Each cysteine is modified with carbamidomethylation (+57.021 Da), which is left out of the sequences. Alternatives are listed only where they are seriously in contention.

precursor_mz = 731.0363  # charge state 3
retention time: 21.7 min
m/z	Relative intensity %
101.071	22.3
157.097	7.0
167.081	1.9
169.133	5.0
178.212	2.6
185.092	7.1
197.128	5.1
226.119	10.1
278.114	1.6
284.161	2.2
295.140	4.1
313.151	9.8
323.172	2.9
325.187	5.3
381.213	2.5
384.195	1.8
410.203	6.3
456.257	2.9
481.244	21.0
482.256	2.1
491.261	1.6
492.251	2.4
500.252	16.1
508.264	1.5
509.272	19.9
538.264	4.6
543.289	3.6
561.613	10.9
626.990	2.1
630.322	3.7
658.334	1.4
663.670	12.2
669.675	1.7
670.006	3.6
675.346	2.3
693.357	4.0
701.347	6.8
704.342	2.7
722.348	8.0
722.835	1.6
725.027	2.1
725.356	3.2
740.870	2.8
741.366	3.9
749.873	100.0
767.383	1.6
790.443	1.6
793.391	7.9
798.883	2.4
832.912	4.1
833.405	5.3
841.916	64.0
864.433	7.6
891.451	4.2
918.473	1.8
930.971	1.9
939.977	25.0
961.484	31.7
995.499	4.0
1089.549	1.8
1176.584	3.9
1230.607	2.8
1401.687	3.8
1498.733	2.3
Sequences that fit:
1. SPQPVPSPRPQSQPPHSSPSP, 90%
Modifications: none
Molecular formula: C95H147N29O31
Matched intensity: 71%
Backbone bonds with an ion: 7 of 20
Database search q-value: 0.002
Fragment assignments: {"imm. Q": 101.071, "a2": 157.097, "b2-H2O": 167.081, "internal PV-CO": 169.133, "b2": 185.092, "internal PV": 197.128, "internal PQ": 226.119, "internal VPS": 284.161, "b3-H2O": 295.140, "b3": 313.151, "internal PQP": 323.172, "internal QPV": 325.187, "internal PVPS": 381.213, "b4": 410.203, "b5-H2O": 491.261, "b5": 509.272, "internal PQSQP": 538.264, "y18+++": 626.990, "y19+++": 669.675, "y19+++ iso1": 670.006, "b7-H2O": 675.346, "b7": 693.357, "y13++": 701.347, "precursor-H2O+++": 725.027, "precursor-NH3+++": 725.356, "y14-H2O++": 740.870, "y14-NH3++": 741.366, "y14++": 749.873, "y15++": 793.391, "y16-H2O++": 832.912, "y16-NH3++": 833.405, "y16++": 841.916, "y17++": 891.451, "y18-H2O++": 930.971, "y18++": 939.977, "y19-NH3++": 995.499, "y13": 1401.687, "y14": 1498.733}

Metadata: These are HCD spectra acquired on Orbitrap Fusion ETD. Material: synthetic peptides.